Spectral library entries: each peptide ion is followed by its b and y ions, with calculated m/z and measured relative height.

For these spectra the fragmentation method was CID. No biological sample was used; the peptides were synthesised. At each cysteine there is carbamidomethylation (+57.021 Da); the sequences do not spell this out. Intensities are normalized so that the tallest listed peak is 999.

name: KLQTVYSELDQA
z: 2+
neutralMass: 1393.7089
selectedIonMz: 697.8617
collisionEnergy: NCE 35
| M/Z | norm. int. | Annotation |
| ----- | ----- | ----- |
| 218.114 | 16 | y2 |
| 242.186 | 16 | b2 |
| 333.140 | 25 | y3 |
| 367.216 | 17 | b6^2 |
| 370.245 | 36 | b3 |
| 446.225 | 32 | y4 |
| 471.293 | 42 | b4 |
| 475.253 | 13 | b8^2 |
| 570.361 | 212 | b5 |
| 575.267 | 47 | y5 |
| 589.309 | 114 | b10^2 |
| 653.338 | 999 | b11^2 |
| 662.299 | 330 | y6 |
| 733.424 | 148 | b6 |
| 820.456 | 51 | b7 |
| 825.362 | 166 | y7 |
| 924.431 | 24 | y8 |
| 949.499 | 63 | b8 |
| 1025.479 | 42 | y9 |
| 1062.583 | 106 | b9 |
| 1153.537 | 24 | y10 |
| 1177.610 | 131 | b10 |
| 1266.621 | 78 | y11 |

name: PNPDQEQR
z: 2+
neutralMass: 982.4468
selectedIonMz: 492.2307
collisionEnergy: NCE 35
| M/Z | norm. int. | Annotation |
| ----- | ----- | ----- |
| 175.119 | 14 | y1 |
| 212.103 | 407 | b2 |
| 303.178 | 90 | y2 |
| 309.156 | 2 | b3 |
| 386.683 | 120 | y6^2 |
| 424.183 | 45 | b4 |
| 432.220 | 32 | y3 |
| 443.704 | 101 | y7^2 |
| 552.241 | 15 | b5 |
| 560.279 | 45 | y4 |
| 675.306 | 21 | y5 |
| 681.284 | 37 | b6 |
| 772.358 | 999 | y6 |
| 809.342 | 14 | b7 |
| 886.401 | 21 | y7 |

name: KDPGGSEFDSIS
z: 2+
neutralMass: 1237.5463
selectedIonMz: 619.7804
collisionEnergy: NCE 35
| M/Z | norm. int. | Annotation |
| ----- | ----- | ----- |
| 219.134 | 24 | y2 |
| 244.129 | 32 | b2 |
| 306.166 | 25 | y3 |
| 336.153 | 1 | b7^2 |
| 341.182 | 150 | b3 |
| 398.203 | 20 | b4 |
| 421.193 | 11 | y4 |
| 455.225 | 25 | b5 |
| 467.201 | 38 | b9^2 |
| 510.717 | 172 | b10^2 |
| 542.257 | 41 | b6 |
| 567.259 | 999 | b11^2 |
| 671.299 | 71 | b7 |
| 697.304 | 22 | y6 |
| 784.336 | 20 | y7 |
| 818.368 | 55 | b8 |
| 841.357 | 57 | y8 |
| 898.379 | 790 | y9 |
| 933.395 | 52 | b9 |
| 995.432 | 140 | y10 |
| 1020.427 | 175 | b10 |
| 1110.459 | 77 | y11 |
| 1133.511 | 28 | b11 |

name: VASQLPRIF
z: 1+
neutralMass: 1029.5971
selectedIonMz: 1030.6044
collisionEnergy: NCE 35
| M/Z | norm. int. | Annotation |
| ----- | ----- | ----- |
| 386.203 | 18 | b4 |
| 435.271 | 28 | y3 |
| 499.287 | 103 | b5 |
| 532.324 | 298 | y4 |
| 596.340 | 6 | b6 |
| 645.408 | 111 | y5 |
| 752.441 | 999 | b7 |
| 773.467 | 46 | y6 |
| 860.499 | 57 | y7 |
| 865.525 | 421 | b8 |
| 931.536 | 15 | y8 |

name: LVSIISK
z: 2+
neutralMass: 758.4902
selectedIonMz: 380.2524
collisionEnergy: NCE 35
| M/Z | norm. int. | Annotation |
| ----- | ----- | ----- |
| 147.113 | 3 | y1 |
| 213.160 | 325 | b2 |
| 234.145 | 12 | y2 |
| 274.176 | 2 | y5^2 |
| 300.192 | 12 | b3 |
| 323.710 | 1 | y6^2 |
| 347.229 | 20 | y3 |
| 413.276 | 5 | b4 |
| 460.313 | 19 | y4 |
| 526.360 | 6 | b5 |
| 547.345 | 999 | y5 |
| 613.392 | 2 | b6 |
| 646.413 | 44 | y6 |

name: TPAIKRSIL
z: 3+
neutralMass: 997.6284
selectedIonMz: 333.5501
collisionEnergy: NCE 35
| M/Z | norm. int. | Annotation |
| ----- | ----- | ----- |
| 132.102 | 25 | y1 |
| 199.108 | 31 | b2 |
| 244.663 | 5 | y4^2 |
| 245.186 | 5 | y2 |
| 256.166 | 5 | b5^2 |
| 270.145 | 3 | b3 |
| 308.711 | 7 | y5^2 |
| 365.253 | 27 | y6^2 |
| 377.732 | 7 | b7^2 |
| 400.771 | 402 | y7^2 |
| 434.274 | 74 | b8^2 |
| 449.298 | 999 | y8^2 |
| 488.319 | 7 | y4 |
| 511.324 | 3 | b5 |
| 616.414 | 5 | y5 |
| 729.498 | 2 | y6 |
| 800.535 | 1 | y7 |

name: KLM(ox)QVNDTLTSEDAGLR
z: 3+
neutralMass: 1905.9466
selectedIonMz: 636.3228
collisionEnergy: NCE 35
| M/Z | norm. int. | Annotation |
| ----- | ----- | ----- |
| 195.114 | 1 | b3^2 |
| 242.186 | 6 | b2 |
| 259.144 | 2 | b4^2 |
| 266.148 | 5 | y5^2 |
| 288.203 | 28 | y2 |
| 330.669 | 4 | y6^2 |
| 345.224 | 117 | y3 |
| 365.699 | 1 | b6^2 |
| 374.185 | 30 | y7^2 |
| 389.222 | 29 | b3 |
| 416.262 | 163 | y4 |
| 423.213 | 20 | b7^2 |
| 424.709 | 168 | y8^2 |
| 473.737 | 112 | b8^2 |
| 481.251 | 64 | y9^2 |
| 517.280 | 19 | b4 |
| 530.279 | 290 | b9^2 |
| 531.289 | 248 | y5 |
| 580.803 | 230 | b10^2 |
| 589.288 | 22 | y11^2 |
| 616.349 | 87 | b5 |
| 624.319 | 999 | b11^2 |
| 646.310 | 6 | y12^2 |
| 660.331 | 243 | y6 |
| 688.840 | 148 | b12^2 |
| 695.844 | 6 | y13^2 |
| 730.392 | 37 | b6 |
| 746.353 | 103 | b13^2 |
| 747.363 | 354 | y7 |
| 759.873 | 10 | y14^2 |
| 781.872 | 210 | b14^2 |
| 810.383 | 80 | b15^2 |
| 833.391 | 9 | y15^2 |
| 845.419 | 71 | b7 |
| 848.411 | 550 | y8 |
| 866.925 | 205 | b16^2 |
| 889.933 | 6 | y16^2 |
| 946.466 | 113 | b8 |
| 961.495 | 47 | y9 |
| 1059.550 | 115 | b9 |
| 1062.543 | 4 | y10 |
| 1160.598 | 11 | b10 |
| 1177.570 | 2 | y11 |
| 1247.630 | 1 | b11 |
| 1291.612 | 1 | y12 |

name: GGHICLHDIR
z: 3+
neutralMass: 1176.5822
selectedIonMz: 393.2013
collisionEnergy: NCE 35
| M/Z | norm. int. | Annotation |
| ----- | ----- | ----- |
| 115.050 | 4 | b2 |
| 175.119 | 41 | y1 |
| 183.100 | 2 | b4^2 |
| 252.109 | 175 | b3 |
| 263.116 | 5 | b5^2 |
| 270.648 | 183 | y4^2 |
| 288.203 | 999 | y2 |
| 319.658 | 7 | b6^2 |
| 327.190 | 38 | y5^2 |
| 365.193 | 95 | b4 |
| 388.187 | 30 | b7^2 |
| 403.230 | 236 | y3 |
| 407.205 | 173 | y6^2 |
| 445.701 | 681 | b8^2 |
| 463.747 | 777 | y7^2 |
| 502.243 | 14 | b9^2 |
| 525.224 | 85 | b5 |
| 532.277 | 207 | y8^2 |
| 540.289 | 158 | y4 |
| 560.788 | 6 | y9^2 |
| 638.308 | 78 | b6 |
| 653.373 | 64 | y5 |
| 813.404 | 19 | y6 |
| 890.394 | 2 | b8 |
| 926.488 | 1 | y7 |

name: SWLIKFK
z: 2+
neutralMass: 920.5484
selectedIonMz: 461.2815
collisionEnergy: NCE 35
| M/Z | norm. int. | Annotation |
| ----- | ----- | ----- |
| 147.113 | 12 | y1 |
| 274.119 | 594 | b2 |
| 294.181 | 64 | y2 |
| 324.726 | 16 | y5^2 |
| 387.203 | 150 | b3 |
| 388.229 | 33 | b6^2 |
| 417.765 | 59 | y6^2 |
| 422.276 | 96 | y3 |
| 500.287 | 31 | b4 |
| 535.360 | 370 | y4 |
| 628.382 | 8 | b5 |
| 648.444 | 999 | y5 |
| 775.450 | 41 | b6 |
| 834.524 | 5 | y6 |